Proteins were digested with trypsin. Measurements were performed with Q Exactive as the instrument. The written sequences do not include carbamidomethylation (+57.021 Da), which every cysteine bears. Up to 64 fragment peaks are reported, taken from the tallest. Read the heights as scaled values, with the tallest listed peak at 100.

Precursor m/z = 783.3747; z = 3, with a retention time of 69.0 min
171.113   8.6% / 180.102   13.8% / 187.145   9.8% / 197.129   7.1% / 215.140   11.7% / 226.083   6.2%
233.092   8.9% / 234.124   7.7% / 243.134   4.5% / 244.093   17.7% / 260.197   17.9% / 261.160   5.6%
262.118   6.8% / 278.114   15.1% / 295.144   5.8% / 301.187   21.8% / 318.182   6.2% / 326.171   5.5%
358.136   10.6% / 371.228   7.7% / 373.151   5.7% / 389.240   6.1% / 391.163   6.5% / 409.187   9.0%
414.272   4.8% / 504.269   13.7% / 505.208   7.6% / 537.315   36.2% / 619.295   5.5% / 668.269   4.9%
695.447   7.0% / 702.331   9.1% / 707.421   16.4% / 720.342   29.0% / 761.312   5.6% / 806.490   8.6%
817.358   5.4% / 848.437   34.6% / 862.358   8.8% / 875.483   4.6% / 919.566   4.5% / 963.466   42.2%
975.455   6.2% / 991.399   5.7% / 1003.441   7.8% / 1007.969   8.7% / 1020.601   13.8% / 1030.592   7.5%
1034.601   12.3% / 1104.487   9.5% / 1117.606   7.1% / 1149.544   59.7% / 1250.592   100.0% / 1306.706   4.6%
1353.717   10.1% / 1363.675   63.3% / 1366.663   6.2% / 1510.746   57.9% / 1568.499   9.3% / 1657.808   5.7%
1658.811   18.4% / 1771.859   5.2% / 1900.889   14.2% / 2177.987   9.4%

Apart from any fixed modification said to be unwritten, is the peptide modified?
No, nothing to report.

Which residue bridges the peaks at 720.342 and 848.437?
The match is lysine (K): gap 128.095, residue mass 128.095.

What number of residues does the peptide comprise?
Length: 19 residues.

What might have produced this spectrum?
1. GLYNENFFLTWDKTDDELK, 99%

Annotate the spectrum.
y2 260.20 | y3 389.24 | y4 504.27 | y5 619.30 | y6 720.34 | y7 848.44 | y8 963.47 | y9 1149.54 | y10 1250.59 | y11 1363.68 | y12 1510.75 | y13 1657.81 | y14 1771.86 | y15 1900.89 | y16^2 1007.97 | y17 2177.99 | b2 171.11 | y3-H2O 371.23 | y6-H2O 702.33 | int(LT-CO) 187.15 | int(LT-H2O) 197.13 | int(LT) 215.14 | int(NE-H2O) 226.08 | int(NF-CO) 234.12 | int(EL) 243.13 | int(NE) 244.09 | int(FL) 261.16 | int(NF) 262.12 | int(YN) 278.11 | int(FF) 295.14 | int(NEN) 358.14 | int(ENF-H2O) 373.15 | int(ENF) 391.16 | int(NFF) 409.19 | int(NENF) 505.21

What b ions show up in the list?
b2.

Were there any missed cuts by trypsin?
Total missed: 1 (after K13).

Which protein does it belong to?
Knotted carbamoyltransferase YgeW (ygeW, A0A0B7GWW4, Treponema phagedenis), residues 17 to 35.